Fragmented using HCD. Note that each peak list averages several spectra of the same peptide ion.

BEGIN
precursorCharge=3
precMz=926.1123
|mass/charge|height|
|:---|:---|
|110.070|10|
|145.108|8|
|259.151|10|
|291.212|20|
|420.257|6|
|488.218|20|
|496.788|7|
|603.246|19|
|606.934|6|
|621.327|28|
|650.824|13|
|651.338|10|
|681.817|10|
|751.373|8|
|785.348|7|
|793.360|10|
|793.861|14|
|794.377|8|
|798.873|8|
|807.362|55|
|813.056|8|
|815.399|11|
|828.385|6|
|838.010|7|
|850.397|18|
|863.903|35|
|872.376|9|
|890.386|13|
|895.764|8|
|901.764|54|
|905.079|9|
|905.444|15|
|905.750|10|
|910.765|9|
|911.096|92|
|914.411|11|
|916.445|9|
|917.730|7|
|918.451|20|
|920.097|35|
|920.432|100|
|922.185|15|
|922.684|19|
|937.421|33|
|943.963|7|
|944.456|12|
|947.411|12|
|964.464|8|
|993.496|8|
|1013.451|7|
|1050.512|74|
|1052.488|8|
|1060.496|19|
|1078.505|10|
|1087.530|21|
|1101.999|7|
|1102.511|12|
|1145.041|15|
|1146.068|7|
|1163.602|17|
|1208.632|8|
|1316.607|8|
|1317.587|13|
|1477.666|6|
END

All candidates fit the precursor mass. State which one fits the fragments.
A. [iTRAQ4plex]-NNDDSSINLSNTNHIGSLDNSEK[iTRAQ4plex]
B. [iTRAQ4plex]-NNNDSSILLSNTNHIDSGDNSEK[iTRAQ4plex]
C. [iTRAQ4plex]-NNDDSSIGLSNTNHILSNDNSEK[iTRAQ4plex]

C, i.e. [iTRAQ4plex]-NNDDSSIGLSNTNHILSNDNSEK[iTRAQ4plex]. How many b and y ions match? 13 for A, 8 for B and 22 for C.

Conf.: almost certain
Interpreted peaks:
* 920.432 = b(16)^2+
* 1050.512 = y(8)
* 807.362 = b(14)^2+
* 920.097 = prec-H2O^3+
* 863.903 = b(15)^2+
* 937.421 = y(7)
* 621.327 = y(4)
* 1087.530 = y(19)^2+
* 291.212 = y(1)
* 488.218 = b(3)
* 1060.496 = b(9)
* 603.246 = b(4)
* 850.397 = y(6)
* 1163.602 = y(9)
* 1145.041 = y(20)^2+
* 650.824 = y(10)^2+
* 890.386 = b(7)
* 944.456 = y(16)^2+ M+1
* 947.411 = b(8)
* 815.399 = y(13)^2+
* 1078.505 = b(19)^2+
* 110.070 = immonium H
* 259.151 = b(1)
* 872.376 = b(7)-H2O
* 145.108 = intact tag
* 943.963 = y(16)^2+
* 420.257 = y(2)